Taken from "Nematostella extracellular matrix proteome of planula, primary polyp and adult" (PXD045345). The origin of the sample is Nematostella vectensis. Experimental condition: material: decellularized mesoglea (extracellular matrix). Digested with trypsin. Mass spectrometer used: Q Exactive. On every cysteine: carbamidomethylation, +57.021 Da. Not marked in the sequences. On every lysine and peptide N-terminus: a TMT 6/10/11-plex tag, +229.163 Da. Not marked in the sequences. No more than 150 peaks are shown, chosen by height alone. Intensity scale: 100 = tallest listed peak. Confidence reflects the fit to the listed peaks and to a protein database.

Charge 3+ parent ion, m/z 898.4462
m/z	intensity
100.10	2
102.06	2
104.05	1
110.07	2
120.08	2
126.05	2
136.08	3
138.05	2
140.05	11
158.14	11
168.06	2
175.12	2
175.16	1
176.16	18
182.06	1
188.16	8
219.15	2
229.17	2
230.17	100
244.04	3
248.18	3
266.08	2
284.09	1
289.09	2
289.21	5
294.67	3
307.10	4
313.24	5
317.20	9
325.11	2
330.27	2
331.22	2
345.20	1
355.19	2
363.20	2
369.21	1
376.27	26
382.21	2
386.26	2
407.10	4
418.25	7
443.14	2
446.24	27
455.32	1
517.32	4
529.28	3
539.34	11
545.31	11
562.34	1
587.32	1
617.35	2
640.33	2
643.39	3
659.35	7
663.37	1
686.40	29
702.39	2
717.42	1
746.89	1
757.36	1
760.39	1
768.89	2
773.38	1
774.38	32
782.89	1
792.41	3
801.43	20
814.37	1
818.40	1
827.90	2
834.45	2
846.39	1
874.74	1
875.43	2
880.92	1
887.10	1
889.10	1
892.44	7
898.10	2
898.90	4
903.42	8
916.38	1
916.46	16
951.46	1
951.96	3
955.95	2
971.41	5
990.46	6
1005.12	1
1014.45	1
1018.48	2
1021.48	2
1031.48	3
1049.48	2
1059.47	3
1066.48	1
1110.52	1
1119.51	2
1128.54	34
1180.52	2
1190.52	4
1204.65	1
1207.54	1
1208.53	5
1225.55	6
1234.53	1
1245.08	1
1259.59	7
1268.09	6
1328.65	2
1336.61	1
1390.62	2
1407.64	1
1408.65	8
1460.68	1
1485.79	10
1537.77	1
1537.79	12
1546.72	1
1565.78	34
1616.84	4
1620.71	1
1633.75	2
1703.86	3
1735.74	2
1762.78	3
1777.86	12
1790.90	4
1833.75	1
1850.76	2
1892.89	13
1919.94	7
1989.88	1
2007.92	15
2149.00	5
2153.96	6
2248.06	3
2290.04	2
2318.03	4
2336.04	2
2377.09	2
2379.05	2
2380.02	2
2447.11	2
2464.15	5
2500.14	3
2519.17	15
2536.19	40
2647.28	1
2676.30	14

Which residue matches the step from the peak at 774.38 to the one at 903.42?
The distance between the peaks is 129.04, which fits the residue mass of glutamate (E), 129.04.

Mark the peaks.
230.17 (tag ion) | 1128.54 (y7) | 1565.78 (b10) | 774.38 (b5) | 686.40 (y3) | 446.24 (b2) | 376.27 (y1) | 801.43 (y4) | 916.46 (y5) | 2007.92 (b14) | 1892.89 (b13) | 1777.86 (b12) | 1537.79 (a10) | 539.34 (y2) | 545.31 (b3) | 1485.79 (y8) | 317.20 (b1) | 903.42 (b6) | 418.25 (a2) | 1919.94 (y12) | 892.44 (precursor-H2O+++) | 659.35 (b4) | 990.46 (b7) | 289.21 (a1) | 1208.53 (b9) | 2149.00 (y14) | 1790.90 (y11) | 1616.84 (y9) | 517.32 (a3) | 2318.03 (b16) | 1190.52 (b9-H2O) | 2248.06 (y15) | 951.96 (y12-NH3++) | 136.08 (Y immonium) | 1031.48 (y6) | 1059.47 (b8-H2O) | 1703.86 (y10) | 120.08 (F immonium) | 443.14 (PDDD internal) | 2290.04 (a16) | 102.06 (E immonium) | 875.43 (a6) | 757.36 (b5-NH3) | 104.05 (M immonium) | 663.37 (SSMK internal) | 1110.52 (y7-H2O) | 1014.45 (y6-NH3) | 951.46 (y12-H2O++) | 455.32 (KP internal) | 880.92 (b12-NH3++)

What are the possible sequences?
SEVNDESSMKPDDDFYK [firm]